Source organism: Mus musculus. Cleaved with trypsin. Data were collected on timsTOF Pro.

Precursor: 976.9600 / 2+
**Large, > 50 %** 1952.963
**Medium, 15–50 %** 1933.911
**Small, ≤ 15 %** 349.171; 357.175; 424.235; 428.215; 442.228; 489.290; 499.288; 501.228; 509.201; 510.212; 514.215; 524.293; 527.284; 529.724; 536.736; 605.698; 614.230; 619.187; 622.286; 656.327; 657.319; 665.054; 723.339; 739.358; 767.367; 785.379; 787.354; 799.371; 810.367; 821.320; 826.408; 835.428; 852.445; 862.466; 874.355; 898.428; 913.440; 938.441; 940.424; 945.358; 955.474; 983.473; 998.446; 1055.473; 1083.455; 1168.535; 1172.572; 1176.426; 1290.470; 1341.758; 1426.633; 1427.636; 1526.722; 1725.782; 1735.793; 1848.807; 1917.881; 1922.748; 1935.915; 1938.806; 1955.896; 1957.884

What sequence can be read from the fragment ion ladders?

With m/z 976.9600 and charge 2+, the precursor has a neutral mass of 1951.905 Da.

From a start of water plus a proton (19.018), the y ions read from the C-terminal end:
y? 349.171: +330.153 = a stretch that the mass alone does not identify
y? 509.201: +160.030 = C(+57.02)
y? 622.286: +113.085 = L/I
y? 723.339: +101.053 = T
y? 810.367: +87.028 = S
y? 998.446: +188.079 = possibly G + M, or S + T
y? 1055.473: +57.027 = G
y? 1426.633: +371.160 = a stretch that the mass alone does not identify
y? 1725.782: +299.149 = possibly L/I + W
What is left from the last y ion to MH+: 227.13 = possibly A + R, or L/I + N, or Q + V

Here is the b series, read from the N-terminus and starting from a proton (1.007):
b? 357.175: +356.168 = a stretch that the mass alone does not identify
b? 428.215: +71.040 = A
b? 527.284: +99.069 = V
b? 656.327: +129.043 = E
b? 785.379: +129.052 = maybe E
b? 955.474: +170.095 = possibly A + V, or G + L/I

Across the two ladders, b 357.175 to the complement of y 1725.782: 129.04 = E
Across the two ladders, b 785.379 to the complement of y 1055.473: 113.07 = L/I

From these steps alone: <gap 227.13>EAVE<gap 129.052>LG<gap 188.079>STLC[Carbamidomethyl]<gap 330.153>. L stands for leucine or isoleucine, which have the same mass.

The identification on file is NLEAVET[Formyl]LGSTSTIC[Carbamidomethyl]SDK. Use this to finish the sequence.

227.13: NL, 227.127 by calculation
129.052: T[Formyl], 129.043 by calculation
188.079: ST, 188.080 by calculation
330.153: SDK, 330.154 by calculation
Its calculated mass is 1951.904 Da, and the precursor gives 1951.905.

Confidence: fairly high, 90%
Fragment annotation: 349.171 is y3, 509.201 is y4, 622.286 is y5, 723.339 is y6, 810.367 is y7, 998.446 is y9, 1055.473 is y10, 1168.535 is y11, 1426.633 is y13, 1725.782 is y16, 357.175 is b3, 428.215 is b4, 527.284 is b5, 656.327 is b6, 785.379 is b7, 955.474 is b9, 767.367 is b7-H2O, 938.441 is b9-NH3, 499.288 is a5, 1427.636 is y13 iso1